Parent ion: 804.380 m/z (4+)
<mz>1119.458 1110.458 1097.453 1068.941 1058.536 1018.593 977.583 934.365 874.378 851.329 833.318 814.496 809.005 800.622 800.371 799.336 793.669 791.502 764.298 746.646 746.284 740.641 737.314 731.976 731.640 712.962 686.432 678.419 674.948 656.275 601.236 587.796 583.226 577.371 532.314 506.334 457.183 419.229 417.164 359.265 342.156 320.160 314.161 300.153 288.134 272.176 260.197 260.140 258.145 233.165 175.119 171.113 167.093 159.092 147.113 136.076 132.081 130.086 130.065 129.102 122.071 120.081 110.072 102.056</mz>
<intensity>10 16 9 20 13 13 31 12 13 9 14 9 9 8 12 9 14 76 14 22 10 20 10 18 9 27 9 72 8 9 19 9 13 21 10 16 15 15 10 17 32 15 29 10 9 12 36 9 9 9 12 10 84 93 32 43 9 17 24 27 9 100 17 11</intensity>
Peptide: (cam)-HFDGSYSTFGEHRGNSEGNTWLTAFVLK (55%); else H(cam)FDGSYSTFGEHRGNSEGNTWLTAFVLK (20%); else other (25%)
The peaks do not settle the modification site.
Neutral mass: 3213.491 Da
Identified fragments (top candidate):
120.081	immonium F
159.092	immonium W
167.093	a1+
791.502	y7+
678.419	y6+
136.076	immonium Y
260.197	y2+
147.113	y1+
342.156	b2+
977.583	y8+
314.161	a2+
712.962	b19+++
129.102	y1-H2O+
746.646	b20+++
577.371	y5+
1068.941	b19++
601.236	b5+
110.072	immonium H
130.086	y1-NH3+
359.265	y3+
1110.458	b20-H2O++
506.334	y4+
457.183	b3+
419.229	internal-TAFV
320.160	internal-TAF
833.318	b7-H2O+
764.298	b6+
583.226	b5-H2O+
1058.536	y19++
934.365	b8-H2O+
102.056	immonium E
1119.458	b20++
746.284	b6-H2O+
417.164	b7-H2O++
288.134	internal-TW
260.140	internal-TW-CO
851.329	b7+
674.948	b18+++

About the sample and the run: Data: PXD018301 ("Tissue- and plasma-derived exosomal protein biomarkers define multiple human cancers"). Species listed for the study: Homo sapiens and Mus musculus. Conditions of this sample: strain: 4T1 (breast cancer cell line); material: exosomes from cell culture supernatant; extract: sequential ultracentrifugation, tryptic digest. The peptides come from proteins digested with trypsin. Precursor fragmentation: HCD.